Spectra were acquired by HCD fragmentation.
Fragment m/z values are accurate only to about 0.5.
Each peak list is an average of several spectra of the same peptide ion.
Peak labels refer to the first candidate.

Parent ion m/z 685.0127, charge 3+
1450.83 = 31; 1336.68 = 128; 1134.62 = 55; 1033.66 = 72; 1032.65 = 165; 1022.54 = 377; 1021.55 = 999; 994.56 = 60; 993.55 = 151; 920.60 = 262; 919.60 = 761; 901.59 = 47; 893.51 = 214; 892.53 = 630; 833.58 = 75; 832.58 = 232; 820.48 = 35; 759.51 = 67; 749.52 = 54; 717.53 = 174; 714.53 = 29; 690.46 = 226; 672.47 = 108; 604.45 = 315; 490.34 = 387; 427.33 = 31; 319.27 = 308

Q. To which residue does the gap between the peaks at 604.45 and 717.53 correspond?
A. Gap of 113.08 observed, consistent with residue mass 113.08 for leucine or isoleucine (L/I).

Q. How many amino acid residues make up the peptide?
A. Residues: 18.

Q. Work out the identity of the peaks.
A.
y3: 319.27
y5: 604.45
y6: 717.53
y7: 832.58
y8: 919.60
y9: 1032.65
y13: 1450.83
b4: 490.34
b6: 690.46
b8: 892.53
b9: 1021.55
b10: 1134.62
b12: 1336.68
y8-H2O: 901.59
b6-H2O: 672.47
b7-H2O: 759.51
a7: 749.52
a9: 993.55
y7 iso1: 833.58
b8 iso1: 893.51
y8 iso1: 920.60
b9 iso1: 1022.54
y9 iso1: 1033.66

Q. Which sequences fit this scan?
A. RFADLSSDEISDLWVTAK 99%